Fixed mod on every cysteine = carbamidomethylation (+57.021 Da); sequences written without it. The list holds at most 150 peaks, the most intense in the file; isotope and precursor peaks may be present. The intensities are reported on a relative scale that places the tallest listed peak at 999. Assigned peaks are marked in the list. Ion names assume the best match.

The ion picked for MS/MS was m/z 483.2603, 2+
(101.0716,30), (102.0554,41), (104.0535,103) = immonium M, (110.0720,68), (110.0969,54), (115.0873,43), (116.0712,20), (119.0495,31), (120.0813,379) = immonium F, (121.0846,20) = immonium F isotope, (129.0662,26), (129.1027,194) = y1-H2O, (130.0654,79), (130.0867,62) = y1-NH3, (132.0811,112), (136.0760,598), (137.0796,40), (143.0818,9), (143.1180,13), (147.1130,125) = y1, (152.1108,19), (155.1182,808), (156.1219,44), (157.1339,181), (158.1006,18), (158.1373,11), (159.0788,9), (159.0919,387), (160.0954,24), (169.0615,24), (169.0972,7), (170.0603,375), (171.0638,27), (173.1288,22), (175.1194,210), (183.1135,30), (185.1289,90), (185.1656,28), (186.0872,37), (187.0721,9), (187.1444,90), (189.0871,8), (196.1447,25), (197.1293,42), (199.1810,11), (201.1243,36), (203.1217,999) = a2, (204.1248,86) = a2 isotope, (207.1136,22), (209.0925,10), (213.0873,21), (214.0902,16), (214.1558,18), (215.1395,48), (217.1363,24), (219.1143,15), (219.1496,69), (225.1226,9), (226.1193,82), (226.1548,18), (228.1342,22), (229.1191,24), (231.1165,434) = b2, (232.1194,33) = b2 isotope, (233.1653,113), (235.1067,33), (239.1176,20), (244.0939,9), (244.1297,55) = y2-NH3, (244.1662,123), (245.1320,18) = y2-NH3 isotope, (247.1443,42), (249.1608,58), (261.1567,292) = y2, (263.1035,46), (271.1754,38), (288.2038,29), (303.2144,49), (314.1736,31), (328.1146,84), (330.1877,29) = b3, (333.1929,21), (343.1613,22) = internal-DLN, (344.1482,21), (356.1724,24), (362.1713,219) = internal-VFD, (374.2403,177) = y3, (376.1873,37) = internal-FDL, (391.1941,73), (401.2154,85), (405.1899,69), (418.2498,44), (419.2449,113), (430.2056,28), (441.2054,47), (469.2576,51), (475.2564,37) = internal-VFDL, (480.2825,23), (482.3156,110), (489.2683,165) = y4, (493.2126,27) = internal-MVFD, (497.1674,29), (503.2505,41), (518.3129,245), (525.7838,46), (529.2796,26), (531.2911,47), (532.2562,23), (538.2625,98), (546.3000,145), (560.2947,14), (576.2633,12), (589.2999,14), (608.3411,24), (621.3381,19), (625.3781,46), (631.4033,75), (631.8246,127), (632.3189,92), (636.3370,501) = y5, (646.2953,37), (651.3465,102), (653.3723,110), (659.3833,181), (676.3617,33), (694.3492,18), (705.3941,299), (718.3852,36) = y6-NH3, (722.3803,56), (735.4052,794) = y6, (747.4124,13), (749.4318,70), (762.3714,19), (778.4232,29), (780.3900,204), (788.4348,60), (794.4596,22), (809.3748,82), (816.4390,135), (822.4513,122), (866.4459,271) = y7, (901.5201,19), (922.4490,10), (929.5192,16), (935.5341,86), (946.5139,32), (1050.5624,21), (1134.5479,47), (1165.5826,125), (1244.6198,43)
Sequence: VMVFDLNK
Est. probability: 99%
Chemical formula: C44H72N10O12S
Monoisotopic mass: 964.5052 Da
Error: +0.9 ppm
Intensity explained: 37%
Bonds covered: 7 of 7

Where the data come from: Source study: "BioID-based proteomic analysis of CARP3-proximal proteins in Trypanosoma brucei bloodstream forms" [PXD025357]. The sample derives from Trypanosoma brucei. The peptides result from digestion with trypsin. Which instrument? Q Exactive. These are deconvoluted peaks, so an ion of higher charge, the precursor included, can appear at its 1+ m/z.